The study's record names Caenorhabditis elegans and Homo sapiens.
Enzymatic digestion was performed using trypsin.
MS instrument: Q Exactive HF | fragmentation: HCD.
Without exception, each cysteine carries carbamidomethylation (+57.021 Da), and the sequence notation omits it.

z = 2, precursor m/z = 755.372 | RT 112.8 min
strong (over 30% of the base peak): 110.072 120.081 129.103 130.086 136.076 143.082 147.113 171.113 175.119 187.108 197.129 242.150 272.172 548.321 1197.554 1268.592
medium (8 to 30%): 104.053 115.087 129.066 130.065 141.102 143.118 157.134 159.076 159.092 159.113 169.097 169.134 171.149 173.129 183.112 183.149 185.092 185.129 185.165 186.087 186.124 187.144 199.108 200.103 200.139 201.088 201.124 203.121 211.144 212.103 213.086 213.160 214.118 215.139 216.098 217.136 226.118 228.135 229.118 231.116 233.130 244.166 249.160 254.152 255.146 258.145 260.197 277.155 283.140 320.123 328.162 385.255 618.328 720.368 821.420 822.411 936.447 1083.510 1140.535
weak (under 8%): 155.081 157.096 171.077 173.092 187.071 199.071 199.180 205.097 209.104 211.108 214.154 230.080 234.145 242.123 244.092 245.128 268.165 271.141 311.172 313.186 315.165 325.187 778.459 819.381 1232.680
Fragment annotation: 175.12 y1; 272.17 y2; 385.26 y3; 548.32 y4; 720.37 y6; 821.42 y7; 936.45 y8; 1083.51 y9; 1140.54 y10; 1197.55 y11; 1268.59 y12; 143.08 b2; 242.15 b3; 313.19 b4; 255.15 y2-NH3; 115.09 a2; 214.15 a3; 186.09 internal-AGG; 228.14 internal-VAG; 320.12 internal-GFD; 120.08 imm F; 136.08 imm Y
Ranked matches:
1. AAVAGGFDTGDYLPR, probability 99%
Mods: none; Chemical formula: C67H100N18O22; Theoretical neutral mass: 1508.7260 Da; Share of listed intensity explained: 38%; Backbone bonds with an ion: 12 of 14; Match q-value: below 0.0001; Source protein: Secreted protein (CELE_T11B7.5, Q22390); Species: Caenorhabditis elegans; Neutral mass: 1508.729 Da; Residues the ladder does not order: G10-D11